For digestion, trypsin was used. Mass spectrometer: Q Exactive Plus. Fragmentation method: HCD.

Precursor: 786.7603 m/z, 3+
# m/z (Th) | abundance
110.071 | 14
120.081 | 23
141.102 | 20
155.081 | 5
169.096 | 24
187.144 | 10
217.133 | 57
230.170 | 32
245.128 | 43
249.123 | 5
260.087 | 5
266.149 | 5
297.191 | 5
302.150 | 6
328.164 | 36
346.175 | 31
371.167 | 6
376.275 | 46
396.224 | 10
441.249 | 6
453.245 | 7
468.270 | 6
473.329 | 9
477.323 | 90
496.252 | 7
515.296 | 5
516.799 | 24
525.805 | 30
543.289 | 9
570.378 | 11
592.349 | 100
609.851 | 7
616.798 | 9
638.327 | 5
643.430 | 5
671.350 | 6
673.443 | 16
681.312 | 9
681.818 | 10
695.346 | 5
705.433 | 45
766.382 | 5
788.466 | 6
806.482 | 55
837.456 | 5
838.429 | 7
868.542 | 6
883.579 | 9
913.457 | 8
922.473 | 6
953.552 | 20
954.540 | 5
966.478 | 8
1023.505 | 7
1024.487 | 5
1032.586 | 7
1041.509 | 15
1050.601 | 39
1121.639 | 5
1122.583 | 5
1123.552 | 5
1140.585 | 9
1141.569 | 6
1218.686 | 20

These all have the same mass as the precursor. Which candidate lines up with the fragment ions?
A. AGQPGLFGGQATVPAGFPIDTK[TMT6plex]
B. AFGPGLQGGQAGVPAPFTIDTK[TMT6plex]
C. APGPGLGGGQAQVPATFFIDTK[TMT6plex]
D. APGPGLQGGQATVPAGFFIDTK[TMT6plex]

Candidate B. Matched b and y ion counts: 6 for A, 16 for B, 5 for C and 5 for D.

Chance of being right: 99%
Fragment ions:
120.081,Imm-F
141.102,int. PA-CO
155.081,int. GP
169.096,int. PA
217.133,int. PF-CO
230.170,tag ion
245.128,int. PF
249.123,int. FT
266.149,int. PAP
302.150,int. FGP
328.164,int. PFT-H2O
346.175,int. PFT
371.167,int. QGGQ
376.275,y1
396.224,int. PGLQ
453.245,int. PGLQG
468.270,y6-H2O^2
477.323,y2
515.296,a6
516.799,y7-H2O^2
525.805,y7^2
543.289,b6
592.349,y3
609.851,y9^2
671.350,b7
705.433,y4
788.466,y5-H2O
806.482,y5
913.457,b10
953.552,y6
966.478,b11-H2O
1023.505,b12-H2O
1024.487,b12-NH3
1032.586,y7-H2O
1041.509,b12
1050.601,y7
1121.639,y8
1123.552,b13-NH3
1140.585,b13
1218.686,y9